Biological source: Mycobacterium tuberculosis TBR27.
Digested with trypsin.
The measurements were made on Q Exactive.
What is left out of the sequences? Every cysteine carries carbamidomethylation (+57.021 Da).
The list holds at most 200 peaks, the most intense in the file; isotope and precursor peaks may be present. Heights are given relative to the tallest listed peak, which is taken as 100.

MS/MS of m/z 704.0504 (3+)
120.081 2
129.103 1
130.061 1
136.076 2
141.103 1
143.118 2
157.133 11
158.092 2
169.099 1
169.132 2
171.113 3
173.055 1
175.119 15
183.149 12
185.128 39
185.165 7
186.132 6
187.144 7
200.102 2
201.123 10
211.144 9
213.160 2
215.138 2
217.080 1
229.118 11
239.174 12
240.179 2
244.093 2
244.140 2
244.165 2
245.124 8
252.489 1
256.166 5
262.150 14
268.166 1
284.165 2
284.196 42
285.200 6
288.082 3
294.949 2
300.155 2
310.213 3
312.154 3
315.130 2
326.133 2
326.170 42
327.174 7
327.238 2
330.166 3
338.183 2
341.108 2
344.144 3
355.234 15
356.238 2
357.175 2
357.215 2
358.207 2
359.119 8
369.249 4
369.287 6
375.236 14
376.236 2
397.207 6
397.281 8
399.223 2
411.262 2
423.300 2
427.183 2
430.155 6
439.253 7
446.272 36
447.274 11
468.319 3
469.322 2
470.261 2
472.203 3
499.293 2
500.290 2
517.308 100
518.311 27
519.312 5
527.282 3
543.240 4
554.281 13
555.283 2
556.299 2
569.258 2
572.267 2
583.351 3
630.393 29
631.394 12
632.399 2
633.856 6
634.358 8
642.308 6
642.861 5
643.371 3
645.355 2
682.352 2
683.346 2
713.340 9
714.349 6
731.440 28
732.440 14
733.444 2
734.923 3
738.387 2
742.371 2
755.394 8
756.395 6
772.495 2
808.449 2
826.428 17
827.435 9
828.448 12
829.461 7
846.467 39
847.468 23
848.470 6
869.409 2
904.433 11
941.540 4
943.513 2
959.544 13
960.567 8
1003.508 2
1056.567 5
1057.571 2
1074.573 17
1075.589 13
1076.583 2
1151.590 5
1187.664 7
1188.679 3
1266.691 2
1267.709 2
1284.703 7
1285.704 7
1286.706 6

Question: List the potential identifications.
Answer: IAVIADGDAPLDLDTIAALSR
ID confidence: 0.99

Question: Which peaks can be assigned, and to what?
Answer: 517.308: y5, 326.170: internal PLD, 284.196: b3, 846.467: y8, 185.128: b2, 446.272: y4, 630.393: y6, 731.440: y7, 518.311: y5 13C, 847.468: y8 13C, 1074.573: y10, 826.428: b9, 355.234: internal AVIA, 175.119: y1, 375.236: y3, 262.150: y2, 732.440: y7 13C, 1075.589: y10 13C, 959.544: y9, 554.281: internal PLDLD, 631.394: y6 13C, 183.149: internal PL-CO, 229.118: internal LD, 157.133: a2, 447.274: y4 13C, 201.123: internal LS, 211.144: internal PL, 827.435: b9 13C, 755.394: b8, 397.281: b4, 634.358: y12-H2O++ 13C, 245.124: y2-NH3, 359.119: internal ADGD, 327.174: internal PLD 13C, 185.165: internal VI-CO, 187.144: internal TI-CO, 1285.704: y12 13C, 1284.703: y12, 1187.664: y11, 439.253: internal PLDL, 285.200: b3 13C, 633.856: y12-H2O++, 1286.706: y12 13C2, 369.287: a4, 397.207: internal DAPL, 186.132: b2 13C, 756.395: b8 13C, 848.470: y8 13C2, 1151.590: b12, 519.312: y5 13C2, 642.861: y12++, 256.166: internal IAA, 1056.567: y10-H2O, 369.249: internal IAAL, 941.540: y9-H2O, 171.113: internal AV, 312.154: internal LDT-H2O, 288.082: internal DGD, 1188.679: y11 13C, 468.319: b5, 344.144: internal DLD, 643.371: y12++ 13C, 330.166: internal LDT, 555.283: internal PLDLD 13C, 358.207: y3-NH3, 158.092: y1-NH3, 1076.583: y10 13C2, 376.236: y3 13C, 1057.571: y10-H2O 13C, 244.093: internal ADG, 356.238: internal AVIA 13C, 357.175: internal IADG, 300.155: internal IAD, 733.444: y7 13C2, 143.118: internal AV-CO, 469.322: b5 13C, 357.215: internal TIAA, 632.399: y6 13C2, 499.293: y5-H2O, 215.138: internal TI, 213.160: internal VI, 244.140: y2-H2O, 399.223: internal VIAD, 217.080: internal DT, 141.103: internal AP-CO, 173.055: internal DG, 169.099: internal AP

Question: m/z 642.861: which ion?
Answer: mz=642.861; ion=y12++; description=the last 12 residues (PLDLDTIAALSR), charge 2+

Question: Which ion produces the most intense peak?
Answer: It is y5 at m/z 517.308: the last 5 residues (AALSR), charge 1+.

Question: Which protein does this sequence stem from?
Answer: Ribosome maturation factor RimP (rimP, P9WH17), residues 40 to 60.